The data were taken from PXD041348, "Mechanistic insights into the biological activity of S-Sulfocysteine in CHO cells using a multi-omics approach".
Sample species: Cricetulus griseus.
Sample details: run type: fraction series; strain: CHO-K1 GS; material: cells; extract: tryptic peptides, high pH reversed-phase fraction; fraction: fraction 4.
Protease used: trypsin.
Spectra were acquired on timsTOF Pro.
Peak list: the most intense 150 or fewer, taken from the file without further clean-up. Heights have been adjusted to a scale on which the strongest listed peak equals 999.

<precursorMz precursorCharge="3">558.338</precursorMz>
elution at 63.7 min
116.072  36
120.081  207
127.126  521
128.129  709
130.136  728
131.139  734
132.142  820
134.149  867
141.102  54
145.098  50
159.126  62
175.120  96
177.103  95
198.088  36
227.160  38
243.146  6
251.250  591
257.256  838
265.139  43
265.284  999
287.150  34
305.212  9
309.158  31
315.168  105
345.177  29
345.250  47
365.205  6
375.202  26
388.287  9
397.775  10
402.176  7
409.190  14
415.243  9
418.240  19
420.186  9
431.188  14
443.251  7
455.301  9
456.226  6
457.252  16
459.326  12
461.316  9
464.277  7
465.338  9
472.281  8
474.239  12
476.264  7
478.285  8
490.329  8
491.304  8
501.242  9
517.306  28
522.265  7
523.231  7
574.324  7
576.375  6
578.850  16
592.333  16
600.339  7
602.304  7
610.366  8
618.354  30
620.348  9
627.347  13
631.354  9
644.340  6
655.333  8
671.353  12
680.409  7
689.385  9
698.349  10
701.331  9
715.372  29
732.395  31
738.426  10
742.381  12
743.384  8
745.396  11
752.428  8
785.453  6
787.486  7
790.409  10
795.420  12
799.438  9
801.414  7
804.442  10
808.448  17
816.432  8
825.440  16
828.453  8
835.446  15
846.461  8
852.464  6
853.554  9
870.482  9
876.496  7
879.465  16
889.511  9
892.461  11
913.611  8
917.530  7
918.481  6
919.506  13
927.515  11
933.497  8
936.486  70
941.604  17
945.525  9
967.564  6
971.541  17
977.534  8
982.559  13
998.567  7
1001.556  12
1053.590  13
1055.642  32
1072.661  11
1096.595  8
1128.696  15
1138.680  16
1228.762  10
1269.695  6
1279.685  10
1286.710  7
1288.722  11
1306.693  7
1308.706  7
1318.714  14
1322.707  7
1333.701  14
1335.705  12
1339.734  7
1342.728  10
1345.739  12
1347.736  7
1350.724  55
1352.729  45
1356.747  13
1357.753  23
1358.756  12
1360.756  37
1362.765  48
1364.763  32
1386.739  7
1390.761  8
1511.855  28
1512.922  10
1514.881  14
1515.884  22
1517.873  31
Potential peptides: {"(tmtpro)-K(tmtpro)GFNTVATAR": 0.90}
Molecular formula: C62[13C]14H127N17[15N]4O20
Monoisotopic mass: 1671.9917 Da
Cleavages seen: 7 of 9
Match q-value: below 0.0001
Residues the ladder does not order: A7-A9
Peak annotations: 175.120 -> y(1); 418.240 -> y(4); 517.306 -> y(5); 618.354 -> y(6); 732.395 -> y(7); 879.465 -> y(8); 936.486 -> y(9); 397.775 -> b(2)++; 941.604 -> b(3); 1055.642 -> b(4); 578.850 -> b(5)++; 600.339 -> y(6)-H2O; 715.372 -> y(7)-NH3; 918.481 -> y(9)-H2O; 1138.680 -> b(5)-H2O; 913.611 -> a(3); 120.081 -> immonium F; 305.212 -> whole tag; 127.126 -> tag reporter; 128.129 -> tag reporter; 130.136 -> tag reporter; 131.139 -> tag reporter; 132.142 -> tag reporter; 134.149 -> tag reporter